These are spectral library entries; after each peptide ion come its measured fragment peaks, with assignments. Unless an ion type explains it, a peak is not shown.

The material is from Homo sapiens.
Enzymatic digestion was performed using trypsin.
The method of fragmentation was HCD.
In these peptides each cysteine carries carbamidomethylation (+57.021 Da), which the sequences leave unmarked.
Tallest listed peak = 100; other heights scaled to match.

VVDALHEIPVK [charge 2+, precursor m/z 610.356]
110.071	56.6 (immonium H)
129.102	74.5 (y1-H2O)
130.086	37.3 (y1-NH3)
147.113	51.4 (y1)
169.134	12.2 (int(PV-CO))
171.149	100.0 (a2)
187.108	13.2 (int(VD-CO))
197.128	13.2 (int(PV))
199.144	27.9 (b2)
215.103	12.4 (int(VD))
267.109	12.0 (int(HE))
286.142	13.0 (int(VDA))
314.172	27.3 (b3)
343.235	40.7 (y3)
380.193	26.2 (int(LHE))
385.210	12.0 (b4)
451.231	10.9 (int(ALHE))
456.320	14.7 (y4)
511.291	12.0 (y9 2+)
560.819	10.7 (y10 2+)
722.418	36.2 (y6)
764.394	42.1 (b7)
835.501	10.8 (y7)
877.475	28.8 (b8)
906.545	11.1 (y8)
1021.574	41.5 (y9)
ID confidence: 99%